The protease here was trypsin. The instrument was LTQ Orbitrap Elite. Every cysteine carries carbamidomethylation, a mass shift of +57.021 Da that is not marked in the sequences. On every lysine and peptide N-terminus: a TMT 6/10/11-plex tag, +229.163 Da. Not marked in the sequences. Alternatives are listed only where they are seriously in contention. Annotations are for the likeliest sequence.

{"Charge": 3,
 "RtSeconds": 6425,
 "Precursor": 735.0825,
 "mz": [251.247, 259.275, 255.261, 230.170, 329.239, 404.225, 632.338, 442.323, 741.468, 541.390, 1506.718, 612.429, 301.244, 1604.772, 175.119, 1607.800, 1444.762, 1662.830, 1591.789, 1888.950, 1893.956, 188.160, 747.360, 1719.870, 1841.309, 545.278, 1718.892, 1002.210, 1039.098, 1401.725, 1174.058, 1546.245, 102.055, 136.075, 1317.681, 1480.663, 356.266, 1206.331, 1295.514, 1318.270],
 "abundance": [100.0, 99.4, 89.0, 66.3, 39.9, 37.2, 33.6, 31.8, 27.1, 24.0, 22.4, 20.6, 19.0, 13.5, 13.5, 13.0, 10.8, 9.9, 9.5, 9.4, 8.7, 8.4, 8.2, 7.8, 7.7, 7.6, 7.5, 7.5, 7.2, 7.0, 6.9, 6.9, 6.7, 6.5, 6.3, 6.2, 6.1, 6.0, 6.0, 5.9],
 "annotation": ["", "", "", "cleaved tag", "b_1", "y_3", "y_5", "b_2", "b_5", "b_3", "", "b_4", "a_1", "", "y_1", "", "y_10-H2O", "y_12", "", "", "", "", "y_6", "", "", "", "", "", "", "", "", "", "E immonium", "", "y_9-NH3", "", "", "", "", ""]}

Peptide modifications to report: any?
No, none.

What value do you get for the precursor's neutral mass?
2202.226 Da, obtained as 3 × (m/z − 1.00728).

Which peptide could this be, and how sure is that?
VLVAEQTEKDIDQTR
Match probability: 99%
Other contenders: nothing close

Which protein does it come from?
Dynein heavy chain, axonemal (MGAL_10B022464, A0A8B6CV28), residues 574 to 588; number of other genes with the same peptide: 1.